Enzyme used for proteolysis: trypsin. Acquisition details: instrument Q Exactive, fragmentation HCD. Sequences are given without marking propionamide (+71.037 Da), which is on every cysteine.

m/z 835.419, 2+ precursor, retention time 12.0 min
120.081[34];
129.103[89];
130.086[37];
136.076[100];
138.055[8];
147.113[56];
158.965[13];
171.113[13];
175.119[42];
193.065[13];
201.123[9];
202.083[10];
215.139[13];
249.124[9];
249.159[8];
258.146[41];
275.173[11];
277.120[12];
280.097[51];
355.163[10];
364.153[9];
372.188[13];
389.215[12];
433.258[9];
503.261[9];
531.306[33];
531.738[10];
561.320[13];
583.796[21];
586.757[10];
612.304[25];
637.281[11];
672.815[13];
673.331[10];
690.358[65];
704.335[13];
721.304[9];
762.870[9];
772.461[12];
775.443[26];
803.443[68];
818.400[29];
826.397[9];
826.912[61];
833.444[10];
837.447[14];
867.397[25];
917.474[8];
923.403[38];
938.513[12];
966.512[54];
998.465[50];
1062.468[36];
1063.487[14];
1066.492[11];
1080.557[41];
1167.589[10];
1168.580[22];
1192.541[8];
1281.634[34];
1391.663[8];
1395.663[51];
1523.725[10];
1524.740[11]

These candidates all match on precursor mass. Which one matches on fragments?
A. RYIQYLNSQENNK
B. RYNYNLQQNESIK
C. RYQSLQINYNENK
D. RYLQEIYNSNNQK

RYLQEIYNSNNQK, candidate D. Looking at matched b and y ions, we get 6 for A, 2 for B, 3 for C and 16 for D.

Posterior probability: 99%
Fragment ions:
Imm-Y	136.08
y(1)-H2O	129.10
b(6)	803.44
b(5)	690.36
parent-NH3^2	826.91
y(1)	147.11
b(7)	966.51
b(11)	1395.66
y(2)-NH3	258.15
b(8)	1080.56
y(1)-NH3	130.09
b(10)	1281.63
y(7)	867.40
y(3)-NH3	372.19
y(6)	704.34
b(4)	561.32
a(7)	938.51
y(3)	389.22
y(2)	275.17
b(12) 13C	1524.74
b(12)	1523.73
b(9)	1167.59
b(5)-NH3	673.33
NS internal	202.08
b(3)	433.26
y(4)	503.26